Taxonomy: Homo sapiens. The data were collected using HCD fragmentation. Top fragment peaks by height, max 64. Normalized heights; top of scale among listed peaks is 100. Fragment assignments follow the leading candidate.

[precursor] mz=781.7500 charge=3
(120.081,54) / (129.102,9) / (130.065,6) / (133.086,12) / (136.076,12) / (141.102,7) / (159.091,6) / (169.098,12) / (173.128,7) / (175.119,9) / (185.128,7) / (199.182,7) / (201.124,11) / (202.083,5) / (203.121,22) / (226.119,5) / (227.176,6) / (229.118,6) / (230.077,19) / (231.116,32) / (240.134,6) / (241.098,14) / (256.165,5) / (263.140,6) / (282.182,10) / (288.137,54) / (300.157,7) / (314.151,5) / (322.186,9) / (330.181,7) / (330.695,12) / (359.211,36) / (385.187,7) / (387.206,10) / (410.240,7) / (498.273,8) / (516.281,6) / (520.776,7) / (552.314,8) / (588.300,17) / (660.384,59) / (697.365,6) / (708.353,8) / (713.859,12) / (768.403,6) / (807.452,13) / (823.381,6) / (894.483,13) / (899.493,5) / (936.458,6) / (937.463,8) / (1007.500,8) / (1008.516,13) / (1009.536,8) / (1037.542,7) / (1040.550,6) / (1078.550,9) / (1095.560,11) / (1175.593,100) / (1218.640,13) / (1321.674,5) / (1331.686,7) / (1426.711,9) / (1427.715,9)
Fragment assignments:
m/z 175.119: y1
m/z 240.134: PAA internal
m/z 256.165: VGV internal
m/z 288.137: MVG internal
m/z 300.157: ALD internal
m/z 359.211: KMV internal
m/z 387.206: MVGV internal
m/z 498.273: b9-NH3++
m/z 588.300: y11++
m/z 708.353: y6
m/z 823.381: y7
m/z 936.458: y8
m/z 1007.500: y9
m/z 1078.550: y10
m/z 1175.593: y11
m/z 1331.686: y13
First choice: GTQ(deam)RLPKMVGVPAALDMMLTGR
Confidence in the match: favoured
Other possibilities: GTQRLPKMVGVPAALDMMLTGR selected as M+1 - outside chance
A deamidated peptide is hard to tell from a heavier isotope of the unmodified one.
From protein: Trifunctional enzyme subunit alpha, mitochondrial (HADHA, P40939); Position in protein: 184-205; Precursor neutral mass: 2342.228 Da